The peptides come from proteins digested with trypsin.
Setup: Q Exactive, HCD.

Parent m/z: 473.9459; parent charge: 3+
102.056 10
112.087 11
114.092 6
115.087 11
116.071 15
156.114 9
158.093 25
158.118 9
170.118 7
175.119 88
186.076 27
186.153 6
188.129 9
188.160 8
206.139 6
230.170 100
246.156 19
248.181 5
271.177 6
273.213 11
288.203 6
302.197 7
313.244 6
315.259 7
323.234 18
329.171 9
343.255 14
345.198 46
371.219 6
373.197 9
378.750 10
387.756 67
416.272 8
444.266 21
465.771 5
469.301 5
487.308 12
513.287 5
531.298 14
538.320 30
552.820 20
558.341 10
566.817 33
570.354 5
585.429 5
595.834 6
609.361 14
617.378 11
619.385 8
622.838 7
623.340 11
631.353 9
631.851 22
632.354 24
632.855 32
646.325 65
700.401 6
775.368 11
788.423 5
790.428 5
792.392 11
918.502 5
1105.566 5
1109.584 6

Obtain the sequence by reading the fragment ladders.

Precursor m/z 473.9459 at 3+ works out to 1418.816 Da neutral mass.

Reading from the N-terminal end, the b series starts at a proton (1.007):
b1 345.198: +344.191 = D with the terminal +229.16
b2 444.266: +99.068 = V
b3 531.298: +87.032 = S
b4 646.325: +115.027 = D
b5 775.368: +129.043 = E
Beyond the last b ion, up to the whole peptide (MH+, less water): 626.44 = an unassigned stretch

Reading, N- to C-terminus: (+229.16)-DVSDE<626.44> (unresolved stretches are given as masses).

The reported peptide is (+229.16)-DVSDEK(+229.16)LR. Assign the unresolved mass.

- K(+229.16)LR: calculated 626.443, observed 626.44
Its calculated mass is 1418.813 Da, and the precursor gives 1418.816.

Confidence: confident, 99%
Peak labels: 230.17 (tag ion) | 175.12 (y1) | 387.76 (y4++) | 646.33 (b4) | 345.20 (b1) | 566.82 (b6++) | 538.32 (y7++) | 158.09 (y1-NH3) | 444.27 (b2) | 323.23 (y3++) | 531.30 (b3) | 487.31 (internal-EK(+229.16)) | 775.37 (b5) | 112.09 (Imm-R-NH3) | 378.75 (y4-H2O++) | 102.06 (Imm-E) | 416.27 (a2) | 271.18 (y2-NH3) | 288.20 (y2) | 513.29 (b3-H2O) | 469.30 (internal-EK(+229.16)-H2O)